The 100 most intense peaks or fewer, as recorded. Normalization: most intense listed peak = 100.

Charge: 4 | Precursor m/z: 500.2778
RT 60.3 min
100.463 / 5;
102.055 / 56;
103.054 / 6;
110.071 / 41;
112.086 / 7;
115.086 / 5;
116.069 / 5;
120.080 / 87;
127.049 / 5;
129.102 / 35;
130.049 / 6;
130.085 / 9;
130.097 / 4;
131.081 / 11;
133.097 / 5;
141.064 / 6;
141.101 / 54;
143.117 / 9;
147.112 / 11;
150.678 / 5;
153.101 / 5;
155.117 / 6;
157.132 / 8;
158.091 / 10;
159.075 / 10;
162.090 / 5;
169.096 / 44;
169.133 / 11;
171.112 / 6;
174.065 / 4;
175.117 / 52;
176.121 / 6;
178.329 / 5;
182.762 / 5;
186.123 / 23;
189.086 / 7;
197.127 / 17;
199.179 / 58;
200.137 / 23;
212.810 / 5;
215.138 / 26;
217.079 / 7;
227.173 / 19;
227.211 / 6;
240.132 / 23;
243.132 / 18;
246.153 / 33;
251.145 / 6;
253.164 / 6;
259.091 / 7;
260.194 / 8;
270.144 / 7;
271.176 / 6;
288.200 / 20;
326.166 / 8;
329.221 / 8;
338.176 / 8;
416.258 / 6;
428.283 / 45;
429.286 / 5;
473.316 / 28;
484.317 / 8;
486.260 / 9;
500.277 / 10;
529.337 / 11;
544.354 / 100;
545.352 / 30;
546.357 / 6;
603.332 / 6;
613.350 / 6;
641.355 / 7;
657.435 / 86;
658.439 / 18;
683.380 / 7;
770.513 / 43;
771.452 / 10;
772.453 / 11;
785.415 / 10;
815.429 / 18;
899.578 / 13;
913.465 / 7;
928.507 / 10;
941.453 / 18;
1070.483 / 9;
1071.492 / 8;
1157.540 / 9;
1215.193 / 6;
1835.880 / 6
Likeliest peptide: ASELRELGNEELLAK(+57.02)LR - highly likely
Modifications: carbamidomethylation on K15; Mass error: -4.2 ppm; Share of listed intensity explained: 36%; Protein: Large ribosomal subunit protein uL29 (rpmC, Q9L0D2); Position in protein: 7-23; Organism: Streptomyces coelicolor; Measured neutral mass: 1997.082 Da; Order taken from the database: A1-S2, E3-E11
Assignments:
175.117	y1
288.200	y2
473.316	y3
544.354	y4
657.435	y5
329.221	y5(2+)
770.513	y6
159.075	b2
158.091	y1-NH3
271.176	y2-NH3
141.064	b2-H2O
131.081	a2
500.277	p(4+)
486.260	SELR internal
102.055	immonium E
112.086	immonium R-NH3
176.121	y1 isotope
545.352	y4 isotope
546.357	y4 2nd isotope
658.439	y5 isotope

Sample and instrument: Source organism: Streptomyces coelicolor A3(2). Sample conditions: strain: A3(2); material: 70S ribosome fraction; genotype: wild type; treatment: untreated. Protease used: trypsin. MS instrument: Q Exactive | fragmentation: HCD.